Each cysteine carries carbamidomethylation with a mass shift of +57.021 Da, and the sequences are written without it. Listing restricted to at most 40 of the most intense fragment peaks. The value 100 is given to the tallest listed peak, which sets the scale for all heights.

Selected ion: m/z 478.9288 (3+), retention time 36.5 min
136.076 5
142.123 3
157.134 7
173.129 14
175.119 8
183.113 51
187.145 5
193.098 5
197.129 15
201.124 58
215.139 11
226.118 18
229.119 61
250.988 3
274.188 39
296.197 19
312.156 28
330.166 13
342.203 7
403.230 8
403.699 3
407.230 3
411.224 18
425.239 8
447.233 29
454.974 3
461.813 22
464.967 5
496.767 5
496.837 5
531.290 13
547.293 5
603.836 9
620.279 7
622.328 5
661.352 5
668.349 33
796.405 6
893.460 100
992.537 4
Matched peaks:
175.119  y1
274.188  y2
403.230  y3
531.290  y4
668.349  y5
796.405  y6
893.460  y7
447.233  y7 2+
992.537  y8
496.767  y8 2+
547.293  y9 2+
603.836  y10 2+
661.352  y11 2+
229.119  b2
342.203  b3
425.239  b4-H2O
201.124  a2
187.145  int LT-CO
197.129  int VP
215.139  int LT
226.118  int PQ
312.156  int DLT-H2O
330.166  int DLT
620.279  int PQHQE
Rank 1: LDLTVPQHQEVR (99%)
PTMs: none
Formula: C62H103N19O20
Precursor mass error: +1.3 ppm
From protein: HCLS1-binding protein 3 (HS1BP3, Q53T59)
Residues whose order the peaks leave open: none

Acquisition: This one is from Homo sapiens. Frag. method: HCD.